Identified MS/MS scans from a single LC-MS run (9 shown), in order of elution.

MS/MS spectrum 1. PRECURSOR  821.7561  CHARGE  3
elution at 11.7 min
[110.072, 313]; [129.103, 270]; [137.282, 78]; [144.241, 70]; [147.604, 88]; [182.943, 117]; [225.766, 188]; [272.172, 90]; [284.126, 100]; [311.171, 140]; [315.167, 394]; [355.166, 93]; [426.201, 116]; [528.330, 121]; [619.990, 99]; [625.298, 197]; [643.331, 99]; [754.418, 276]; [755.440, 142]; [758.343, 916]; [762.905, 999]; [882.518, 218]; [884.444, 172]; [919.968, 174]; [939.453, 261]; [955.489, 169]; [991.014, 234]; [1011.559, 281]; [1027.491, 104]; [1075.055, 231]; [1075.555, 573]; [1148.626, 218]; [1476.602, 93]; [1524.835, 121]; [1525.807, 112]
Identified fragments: 272.172 [y2+], 528.330 [y4+], 754.418 [y6+], 882.518 [y7+], 1011.559 [y8+], 1148.626 [y9+], 762.905 [y13++], 884.444 [y16++], 919.968 [y17++], 955.489 [y18++], 991.014 [y19++], 1075.055 [y21++], 315.167 [b3+], 939.453 [b11+], 284.126 [ADP internal], 311.171 [PAAA internal], 110.072 [imm H], 1075.555 [y21++ 13C]
Sequence: KADPAAAAGADPAAHHEKPEQKPR, almost certain
Precursor mass error: +2.0 ppm; Matched intensity: 63%

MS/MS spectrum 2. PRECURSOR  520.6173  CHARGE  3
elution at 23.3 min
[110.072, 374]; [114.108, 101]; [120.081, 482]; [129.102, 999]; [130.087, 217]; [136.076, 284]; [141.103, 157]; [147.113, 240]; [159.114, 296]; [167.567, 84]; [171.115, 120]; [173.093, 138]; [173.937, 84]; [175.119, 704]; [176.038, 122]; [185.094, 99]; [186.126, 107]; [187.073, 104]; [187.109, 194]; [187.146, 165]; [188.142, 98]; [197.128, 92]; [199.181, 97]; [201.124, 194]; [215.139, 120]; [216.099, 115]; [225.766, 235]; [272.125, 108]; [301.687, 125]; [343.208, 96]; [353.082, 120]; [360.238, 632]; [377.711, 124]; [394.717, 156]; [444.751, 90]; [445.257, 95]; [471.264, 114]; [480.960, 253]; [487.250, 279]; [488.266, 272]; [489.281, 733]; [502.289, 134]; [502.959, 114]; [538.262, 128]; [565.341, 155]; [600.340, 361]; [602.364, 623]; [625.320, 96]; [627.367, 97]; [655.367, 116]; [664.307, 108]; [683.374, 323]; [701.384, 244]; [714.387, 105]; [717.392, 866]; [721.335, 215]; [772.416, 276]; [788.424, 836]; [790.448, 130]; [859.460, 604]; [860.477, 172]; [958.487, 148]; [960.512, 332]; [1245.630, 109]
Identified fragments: 175.119 [y1+], 360.238 [y3+], 489.281 [y4+], 602.364 [y5+], 301.687 [y5++], 717.392 [y6+], 788.424 [y7+], 394.717 [y7++], 859.460 [y8+], 960.512 [y9+], 1245.630 [y12+], 487.250 [b5+], 600.340 [b6+], 701.384 [b7+], 772.416 [b8+], 958.487 [b10+], 343.208 [y3-NH3+], 471.264 [y4-H2O+], 683.374 [b7-H2O+], 377.711 [b8-H2O++], 188.142 [a2+], 159.114 [SV-CO internal], 173.093 [TA internal], 186.126 [GK internal], 187.073 [AD internal], 187.109 [SV internal], 187.146 [LT-CO internal], 197.128 [LT-H2O internal], 215.139 [LT internal], 272.125 [VGD internal]
Sequence: KSVGDLTAADLEGKR, almost certain
Precursor mass error: -0.9 ppm; Matched intensity: 59%

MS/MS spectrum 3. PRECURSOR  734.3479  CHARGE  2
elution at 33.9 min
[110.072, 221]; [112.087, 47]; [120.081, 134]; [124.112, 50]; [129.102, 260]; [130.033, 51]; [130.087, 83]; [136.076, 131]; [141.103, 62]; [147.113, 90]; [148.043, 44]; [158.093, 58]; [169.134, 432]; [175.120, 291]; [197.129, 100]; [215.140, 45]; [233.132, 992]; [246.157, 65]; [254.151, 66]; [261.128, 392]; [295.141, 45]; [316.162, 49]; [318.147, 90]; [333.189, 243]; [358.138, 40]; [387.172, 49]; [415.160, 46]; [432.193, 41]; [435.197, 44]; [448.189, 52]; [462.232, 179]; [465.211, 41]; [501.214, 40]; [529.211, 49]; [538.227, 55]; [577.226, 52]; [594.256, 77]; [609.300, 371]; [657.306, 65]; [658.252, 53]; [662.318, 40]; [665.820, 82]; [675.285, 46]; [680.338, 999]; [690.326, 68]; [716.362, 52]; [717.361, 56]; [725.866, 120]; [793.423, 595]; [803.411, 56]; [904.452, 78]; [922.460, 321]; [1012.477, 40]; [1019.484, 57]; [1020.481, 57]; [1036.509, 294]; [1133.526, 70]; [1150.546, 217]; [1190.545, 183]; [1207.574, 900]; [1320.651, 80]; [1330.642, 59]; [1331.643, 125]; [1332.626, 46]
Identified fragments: 175.120 [y1+], 246.157 [y2+], 333.189 [y3+], 462.232 [y4+], 609.300 [y5+], 680.338 [y6+], 793.423 [y7+], 922.460 [y8+], 1036.509 [y9+], 1150.546 [y10+], 1207.574 [y11+], 1320.651 [y12+], 261.128 [b2+], 318.147 [b3+], 432.193 [b4+], 675.285 [b6+], 158.093 [y1-NH3+], 316.162 [y3-NH3+], 904.452 [y8-H2O+], 1019.484 [y9-NH3+], 1133.526 [y10-NH3+], 1190.545 [y11-NH3+], 197.129 [b2-CH4SO+], 254.151 [b3-CH4SO+], 529.211 [b5-NH3+], 658.252 [b6-NH3+], 233.132 [a2+], 358.138 [NNE internal], 415.160 [GNNE internal], 112.087 [imm R-NH3], 120.081 [imm F], 1020.481 [y9-NH3+ 13C]
Sequence: M[+15.9949]LGNNEIAFESAR, almost certain
Precursor mass error: -0.8 ppm; Matched intensity: 72%; Protein match: Malic enzyme (LOC123188587, A0A3B6AWB6); Position in protein: 363-375

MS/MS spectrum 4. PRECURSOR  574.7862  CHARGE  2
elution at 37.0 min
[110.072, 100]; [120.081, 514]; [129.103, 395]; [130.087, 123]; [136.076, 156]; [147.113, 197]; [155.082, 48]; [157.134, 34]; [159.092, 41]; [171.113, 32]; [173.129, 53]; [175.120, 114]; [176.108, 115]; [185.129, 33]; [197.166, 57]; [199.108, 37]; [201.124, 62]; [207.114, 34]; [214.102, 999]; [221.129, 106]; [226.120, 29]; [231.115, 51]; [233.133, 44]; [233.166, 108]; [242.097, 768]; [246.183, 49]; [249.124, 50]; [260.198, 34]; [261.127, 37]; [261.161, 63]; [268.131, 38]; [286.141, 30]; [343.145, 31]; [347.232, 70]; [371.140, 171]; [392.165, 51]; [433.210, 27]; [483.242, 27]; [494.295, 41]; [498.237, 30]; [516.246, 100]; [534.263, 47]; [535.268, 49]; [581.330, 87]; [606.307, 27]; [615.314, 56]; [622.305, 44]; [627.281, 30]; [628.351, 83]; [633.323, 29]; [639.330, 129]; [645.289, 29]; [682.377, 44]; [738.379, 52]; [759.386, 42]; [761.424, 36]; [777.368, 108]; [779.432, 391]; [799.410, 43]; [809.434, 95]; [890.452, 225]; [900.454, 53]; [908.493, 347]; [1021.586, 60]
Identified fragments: 147.113 [y1+], 260.198 [y2+], 581.330 [y5+], 799.410 [y7+], 900.454 [y8+], 249.124 [b2+], 129.103 [y1-H2O+], 130.087 [y1-NH3+], 231.115 [b2-H2O+], 221.129 [a2+], 120.081 [imm F], 136.076 [imm Y]
Sequence: FTTSMASYIK, almost certain
Precursor mass error: -0.4 ppm; Matched intensity: 25%

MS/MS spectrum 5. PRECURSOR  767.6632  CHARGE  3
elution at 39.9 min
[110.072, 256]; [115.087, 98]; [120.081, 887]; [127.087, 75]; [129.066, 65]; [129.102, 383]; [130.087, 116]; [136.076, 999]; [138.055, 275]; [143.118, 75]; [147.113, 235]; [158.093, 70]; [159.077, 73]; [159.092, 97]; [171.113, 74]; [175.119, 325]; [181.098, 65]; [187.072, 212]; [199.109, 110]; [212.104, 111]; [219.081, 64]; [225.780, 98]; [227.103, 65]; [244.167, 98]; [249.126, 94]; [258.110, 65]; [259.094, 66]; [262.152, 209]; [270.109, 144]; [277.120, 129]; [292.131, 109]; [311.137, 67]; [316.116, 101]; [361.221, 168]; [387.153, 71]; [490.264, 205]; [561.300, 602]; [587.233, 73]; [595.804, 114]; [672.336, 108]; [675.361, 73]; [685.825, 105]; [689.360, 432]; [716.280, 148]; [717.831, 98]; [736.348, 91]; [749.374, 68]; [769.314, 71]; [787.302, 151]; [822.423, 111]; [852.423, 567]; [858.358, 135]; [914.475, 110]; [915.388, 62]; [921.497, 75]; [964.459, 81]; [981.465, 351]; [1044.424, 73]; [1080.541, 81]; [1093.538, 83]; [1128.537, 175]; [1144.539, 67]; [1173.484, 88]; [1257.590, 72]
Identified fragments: 175.119 [y1+], 262.152 [y2+], 361.221 [y3+], 490.264 [y4+], 561.300 [y5+], 689.360 [y6+], 852.423 [y7+], 981.465 [y8+], 1128.537 [y9+], 1257.590 [y10+], 587.233 [b6+], 716.280 [b7+], 787.302 [b8+], 858.358 [b9+], 1044.424 [b11+], 158.093 [y1-NH3+], 672.336 [y6-NH3+], 311.137 [b4-H2O+], 115.087 [a2+], 129.066 [AG internal], 159.077 [GE-CO internal], 187.072 [GE internal], 249.126 [EF-CO internal], 258.110 [AGE internal], 259.094 [EE internal], 277.120 [EF internal], 292.131 [YQ internal], 316.116 [GEE internal], 387.153 [AGEE internal], 120.081 [imm F], 136.076 [imm Y]
Sequence: AAGEEEEAAGEEFEYQAEVSR, almost certain
Precursor mass error: -1.7 ppm; Matched intensity: 65%

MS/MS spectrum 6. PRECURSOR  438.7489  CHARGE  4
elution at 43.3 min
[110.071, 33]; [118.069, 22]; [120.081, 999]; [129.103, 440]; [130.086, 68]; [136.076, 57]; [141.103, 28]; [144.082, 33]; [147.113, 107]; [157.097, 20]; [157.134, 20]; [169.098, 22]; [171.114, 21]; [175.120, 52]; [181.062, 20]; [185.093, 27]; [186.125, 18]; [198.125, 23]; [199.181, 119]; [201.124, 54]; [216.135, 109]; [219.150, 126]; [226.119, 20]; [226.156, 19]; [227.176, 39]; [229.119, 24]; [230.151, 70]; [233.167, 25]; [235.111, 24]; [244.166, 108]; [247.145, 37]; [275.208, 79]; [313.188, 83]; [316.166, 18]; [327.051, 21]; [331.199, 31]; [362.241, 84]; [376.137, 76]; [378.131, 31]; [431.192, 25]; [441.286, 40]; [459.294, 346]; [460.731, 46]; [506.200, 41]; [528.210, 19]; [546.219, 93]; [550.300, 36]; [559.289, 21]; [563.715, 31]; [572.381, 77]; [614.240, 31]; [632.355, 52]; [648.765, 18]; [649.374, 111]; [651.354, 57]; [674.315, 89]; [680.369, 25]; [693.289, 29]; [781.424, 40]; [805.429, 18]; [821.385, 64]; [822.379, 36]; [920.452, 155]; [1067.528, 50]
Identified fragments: 147.113 [y1+], 275.208 [y2+], 362.241 [y3+], 459.294 [y4+], 230.151 [y4++], 572.381 [y5+], 247.145 [b2+], 805.429 [b7+], 920.452 [b8+], 460.731 [b8++], 1067.528 [b9+], 129.103 [y1-H2O+], 130.086 [y1-NH3+], 441.286 [y4-H2O+], 680.369 [y12-H2O++], 219.150 [a2+], 141.103 [PA-CO internal], 157.097 [PS-CO internal], 169.098 [PA internal], 185.093 [PS internal], 198.125 [SK-H2O internal], 199.181 [IL-CO internal], 216.135 [SK internal], 226.156 [KP internal], 227.176 [IL internal], 313.188 [PSK internal], 316.166 [PAF internal], 378.131 [FDD internal], 431.192 [PAFD internal], 546.219 [PAFDD internal], 693.289 [PAFDDF internal], 120.081 [imm F]
Sequence: FVKPAFDDFILPSKK, almost certain
Precursor mass error: +0.4 ppm; Matched intensity: 73%

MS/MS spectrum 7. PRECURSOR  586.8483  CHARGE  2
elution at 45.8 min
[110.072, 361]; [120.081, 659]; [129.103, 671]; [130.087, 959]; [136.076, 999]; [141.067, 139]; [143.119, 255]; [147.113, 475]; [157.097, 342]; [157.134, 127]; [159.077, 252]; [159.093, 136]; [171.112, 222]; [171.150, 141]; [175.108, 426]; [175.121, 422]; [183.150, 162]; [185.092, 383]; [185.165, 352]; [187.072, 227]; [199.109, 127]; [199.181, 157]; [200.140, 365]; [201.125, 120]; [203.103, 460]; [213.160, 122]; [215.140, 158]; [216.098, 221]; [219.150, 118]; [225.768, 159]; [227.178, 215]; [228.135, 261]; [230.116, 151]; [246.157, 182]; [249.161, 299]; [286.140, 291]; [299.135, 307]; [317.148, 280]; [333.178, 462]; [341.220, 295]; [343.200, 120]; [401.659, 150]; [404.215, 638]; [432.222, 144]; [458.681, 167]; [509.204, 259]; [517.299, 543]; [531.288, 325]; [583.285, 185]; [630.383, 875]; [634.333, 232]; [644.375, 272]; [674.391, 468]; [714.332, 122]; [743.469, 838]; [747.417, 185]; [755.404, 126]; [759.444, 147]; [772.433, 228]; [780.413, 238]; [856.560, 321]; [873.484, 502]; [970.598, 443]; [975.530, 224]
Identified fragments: 147.113 [y1+], 333.178 [y3+], 404.215 [y4+], 517.299 [y5+], 630.383 [y6+], 743.469 [y7+], 856.560 [y8+], 970.598 [y9+], 203.103 [b2+], 317.148 [b3+], 129.103 [y1-H2O+], 130.087 [y1-NH3+], 185.092 [b2-H2O+], 299.135 [b3-H2O+], 175.108 [a2+], 341.220 [NLL internal]
Sequence: TTNLLLLAGEK, almost certain
Precursor mass error: +0.7 ppm; Matched intensity: 41%
Probable second peptide in the scan: DAITQIVGEAR [z=2] - 175.121 [y1+], 187.072 [b2+], 246.157 [y2+], 432.222 [y4+], 531.288 [y5+], 644.375 [y6+], 772.433 [y7+], 873.484 [y8+]

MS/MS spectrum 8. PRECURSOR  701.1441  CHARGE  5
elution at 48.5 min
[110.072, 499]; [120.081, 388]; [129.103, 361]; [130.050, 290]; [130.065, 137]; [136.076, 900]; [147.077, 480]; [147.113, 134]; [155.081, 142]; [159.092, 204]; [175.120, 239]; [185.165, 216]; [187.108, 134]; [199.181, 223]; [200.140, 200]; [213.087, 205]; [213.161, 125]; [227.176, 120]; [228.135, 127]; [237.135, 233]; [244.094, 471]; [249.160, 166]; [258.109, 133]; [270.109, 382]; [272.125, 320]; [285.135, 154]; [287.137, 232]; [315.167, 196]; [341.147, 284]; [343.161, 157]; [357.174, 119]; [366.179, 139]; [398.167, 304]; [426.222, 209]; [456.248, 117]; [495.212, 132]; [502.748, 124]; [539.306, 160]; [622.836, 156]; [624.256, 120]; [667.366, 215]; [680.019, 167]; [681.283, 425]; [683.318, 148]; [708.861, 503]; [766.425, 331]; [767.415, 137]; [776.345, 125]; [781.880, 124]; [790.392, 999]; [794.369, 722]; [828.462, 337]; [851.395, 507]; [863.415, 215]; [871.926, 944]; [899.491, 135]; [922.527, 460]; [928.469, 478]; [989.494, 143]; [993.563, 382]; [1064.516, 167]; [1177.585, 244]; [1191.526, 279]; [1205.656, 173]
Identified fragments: 175.120 [y1+], 426.222 [y3+], 539.306 [y4+], 667.366 [y5+], 922.527 [y8+], 993.563 [y9+], 622.836 [y11++], 708.861 [y13++], 790.392 [y14++], 871.926 [y15++], 928.469 [y16++], 237.135 [b2+], 366.179 [b3+], 681.283 [b6+], 341.147 [b6++], 794.369 [b7+], 851.395 [b8+], 1191.526 [b11+], 781.880 [y14-NH3++], 863.415 [y15-NH3++], 155.081 [GP internal], 185.165 [VL-CO internal], 200.140 [VQ-CO internal], 213.087 [PD internal], 213.161 [VL internal], 228.135 [VQ internal], 244.094 [DQ internal], 270.109 [GPD internal], 272.125 [GDV internal], 343.161 [AGDV internal], 398.167 [GPDQ internal], 110.072 [imm H], 136.076 [imm Y]
Sequence: VHEEEGIGPDQLAGDVLYYGDNHAGVVQLHNR, almost certain
Precursor mass error: +3.8 ppm; Matched intensity: 66%; Protein match: Thioredoxin domain-containing protein (LOC123139357, A0A3B6PS76); Position in protein: 161-192

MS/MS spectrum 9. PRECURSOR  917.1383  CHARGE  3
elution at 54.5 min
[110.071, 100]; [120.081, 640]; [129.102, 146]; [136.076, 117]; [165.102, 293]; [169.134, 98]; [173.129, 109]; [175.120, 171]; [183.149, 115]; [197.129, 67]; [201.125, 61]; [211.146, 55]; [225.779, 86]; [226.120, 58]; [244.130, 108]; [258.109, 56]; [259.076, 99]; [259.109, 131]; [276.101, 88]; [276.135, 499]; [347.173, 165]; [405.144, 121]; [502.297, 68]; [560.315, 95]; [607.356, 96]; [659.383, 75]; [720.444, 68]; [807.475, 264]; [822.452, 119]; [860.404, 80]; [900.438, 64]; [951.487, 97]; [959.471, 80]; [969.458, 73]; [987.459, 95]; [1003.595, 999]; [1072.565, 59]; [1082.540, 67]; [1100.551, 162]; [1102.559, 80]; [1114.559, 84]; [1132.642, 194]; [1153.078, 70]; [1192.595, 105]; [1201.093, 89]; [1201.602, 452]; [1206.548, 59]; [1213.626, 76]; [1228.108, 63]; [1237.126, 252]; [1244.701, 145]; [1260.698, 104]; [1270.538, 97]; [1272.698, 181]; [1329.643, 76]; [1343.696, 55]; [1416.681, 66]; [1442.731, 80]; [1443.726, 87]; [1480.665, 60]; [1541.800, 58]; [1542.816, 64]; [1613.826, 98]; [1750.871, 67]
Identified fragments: 175.120 [y1+], 607.356 [y5+], 720.444 [y6+], 807.475 [y7+], 1003.595 [y9+], 502.297 [y9++], 1132.642 [y10+], 1260.698 [y11+], 201.125 [b2+], 987.459 [b9+], 1100.551 [b10+], 1213.626 [b11+], 969.458 [b9-H2O+], 1082.540 [b10-H2O+], 173.129 [a2+], 959.471 [a9+], 405.144 [EM[+15.9949]Q internal], 120.081 [imm F]
Sequence: TVDKPEESTIIEM[+15.9949]QEPVSLTFALR, highly likely
Precursor mass error: +1.4 ppm; Matched intensity: 40%; Protein match: DNA sliding clamp PCNA (CAMPLR22A2D_LOCUS3649, A0A9R1J378); Position in protein: 187-210

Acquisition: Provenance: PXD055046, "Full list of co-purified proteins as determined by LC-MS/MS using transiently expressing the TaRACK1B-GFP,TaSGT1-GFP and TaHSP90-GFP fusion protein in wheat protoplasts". Sample from Triticum aestivum. Experimental condition: material: protoplasts; genotype: transient expression of TaSGT1-GFP; treatment: bait TaSGT1-GFP; time: 16 h after transfection; extract: immunoprecipitation eluate. Protein digestion was performed with trypsin. Acquired with HCD fragmentation.